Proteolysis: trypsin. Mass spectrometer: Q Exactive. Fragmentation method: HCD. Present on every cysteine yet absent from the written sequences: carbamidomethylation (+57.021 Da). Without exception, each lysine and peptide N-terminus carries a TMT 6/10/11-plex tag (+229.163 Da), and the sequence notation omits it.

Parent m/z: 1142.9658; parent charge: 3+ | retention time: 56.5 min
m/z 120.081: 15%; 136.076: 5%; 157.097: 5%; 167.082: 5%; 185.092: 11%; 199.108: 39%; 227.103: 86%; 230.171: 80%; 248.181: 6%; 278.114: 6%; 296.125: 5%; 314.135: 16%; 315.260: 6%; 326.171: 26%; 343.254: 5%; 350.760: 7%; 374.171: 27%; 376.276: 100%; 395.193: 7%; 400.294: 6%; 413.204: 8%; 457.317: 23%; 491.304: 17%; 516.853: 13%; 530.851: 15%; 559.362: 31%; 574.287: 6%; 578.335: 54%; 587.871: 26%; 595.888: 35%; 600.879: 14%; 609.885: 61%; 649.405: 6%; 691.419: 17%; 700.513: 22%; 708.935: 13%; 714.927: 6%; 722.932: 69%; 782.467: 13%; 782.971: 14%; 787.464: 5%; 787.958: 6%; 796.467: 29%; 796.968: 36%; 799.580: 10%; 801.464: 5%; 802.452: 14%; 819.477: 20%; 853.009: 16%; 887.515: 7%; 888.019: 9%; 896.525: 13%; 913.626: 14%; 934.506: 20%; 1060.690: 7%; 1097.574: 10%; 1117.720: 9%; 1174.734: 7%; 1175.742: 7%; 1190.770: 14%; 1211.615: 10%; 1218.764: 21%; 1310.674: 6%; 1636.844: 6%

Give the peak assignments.
- 376.28: y1 +K
- 491.30: y2 +D
- 578.34: y3 +S
- 691.42: y4 +I
- 819.48: y5 +Q
- 934.51: y6 +D
- 1097.57: y7 +Y
- 1211.62: y8 +N
- 1310.67: y9 +V
- 343.25: b1 +L
- 700.51: b2 +K
- 350.76: b2(2+)
- 799.58: b3 +V
- 400.29: b3(2+)
- 913.63: b4 +N
- 457.32: b4(2+)
- 1060.69: b5 +F
- 530.85: b5(2+)
- 1117.72: b6 +G
- 559.36: b6(2+)
- 1218.76: b7 +T
- 609.89: b7(2+)
- 722.93: b9(2+) +PE
- 796.47: b10(2+) +F
- 853.01: b11(2+) +L
- 896.53: b12(2+) +S
- 801.46: y5-18
- 802.45: y5-17
- 600.88: b7-18(2+)
- 649.41: b8-18(2+)
- 787.46: b10-18(2+)
- 787.96: b10-17(2+)
- 887.52: b12-18(2+)
- 888.02: b12-17(2+)
- 315.26: a1
- 1190.77: a7
- 157.10: SP-28 internal
- 167.08: SP-18 internal
- 185.09: SP internal
- 199.11: TP internal
- 227.10: PE internal
- 278.11: NY internal
- 296.13: SPE-18 internal
- 314.14: SPE internal
- 326.17: PEV internal
- 374.17: PEF internal
- 413.20: SPEV internal
- 574.29: PEFLS internal
- 120.08: F immonium
- 136.08: Y immonium
- 230.17: cleaved tag
- 796.97: b10(2+) iso1

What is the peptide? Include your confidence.
* LKVNFGTPEFLSPEVVNYDQISDK, probability 99%

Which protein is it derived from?
Myosin light chain kinase 2, skeletal/cardiac muscle (Mylk2, Q8VCR8), residues 456 to 479.